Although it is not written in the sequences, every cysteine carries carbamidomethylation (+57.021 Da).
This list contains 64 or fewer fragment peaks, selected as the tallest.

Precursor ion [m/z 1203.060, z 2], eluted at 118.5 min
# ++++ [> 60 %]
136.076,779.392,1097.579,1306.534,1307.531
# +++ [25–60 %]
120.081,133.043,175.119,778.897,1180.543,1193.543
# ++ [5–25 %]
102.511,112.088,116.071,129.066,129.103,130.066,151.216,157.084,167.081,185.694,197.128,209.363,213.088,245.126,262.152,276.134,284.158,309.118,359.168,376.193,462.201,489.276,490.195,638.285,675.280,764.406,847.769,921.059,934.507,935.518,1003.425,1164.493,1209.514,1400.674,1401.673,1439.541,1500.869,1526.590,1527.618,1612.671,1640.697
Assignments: 1097.579 y9, 136.076 immonium Y, 779.392 y13++ 13C, 778.897 y13++, 120.081 immonium F, 175.119 y1, 276.134 internal FQ, 262.152 y2, 764.406 y6, 489.276 y4, 359.168 y3-NH3, 1400.674 y12, 376.193 y3, 112.088 immonium R-NH3, 245.126 y2-NH3, 934.507 y8, 129.066 internal AG
Suggested sequence: [+42.0106]-ATNYNAGDRSTDYGIFQINSR
Confidence: high, 90%
Not ruled out: -
Modified residues: acetylation on the N-terminus | Intensity explained: 52% | Bonds covered: 9 of 20 | Protein: Lysozyme C (LYZ, P61626) | Taxon: Homo sapiens

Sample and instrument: The material is from Homo sapiens. Conditions of this sample: material: peripheral blood mononuclear cells; treatment: inflammatory stimulation; extract: nuclear proteins; method: Q Exactive LC-MS/MS. The protease used was trypsin. Fragmented using HCD.